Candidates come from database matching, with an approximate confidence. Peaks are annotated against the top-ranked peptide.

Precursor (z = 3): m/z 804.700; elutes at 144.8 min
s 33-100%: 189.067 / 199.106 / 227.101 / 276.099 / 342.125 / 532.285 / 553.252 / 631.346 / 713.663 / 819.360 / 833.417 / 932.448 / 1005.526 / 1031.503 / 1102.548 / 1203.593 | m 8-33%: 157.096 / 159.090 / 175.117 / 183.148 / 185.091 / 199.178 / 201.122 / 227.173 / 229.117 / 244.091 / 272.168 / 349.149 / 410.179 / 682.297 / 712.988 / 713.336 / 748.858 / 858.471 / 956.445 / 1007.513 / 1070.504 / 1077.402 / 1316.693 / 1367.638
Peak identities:
553.252  y5
682.297  y6
819.360  y7
410.179  y7++
932.448  y8
1031.503  y9
1102.548  y10
1203.593  y11
1316.693  y12
189.067  b2
276.099  b3
342.125  int. PED
349.149  int. SNF
Candidate peptides:
- MGSPEDMSNFITAVIHEGSFDK	90%
Modifications: none; Elemental formula: C104H158N26O36S2; Calculated mass: 2411.0773 Da; Share of listed intensity explained: 46%; Cleavages seen: 10 of 21

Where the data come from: Digestion protease: trypsin. Instrument for these spectra: Q Exactive.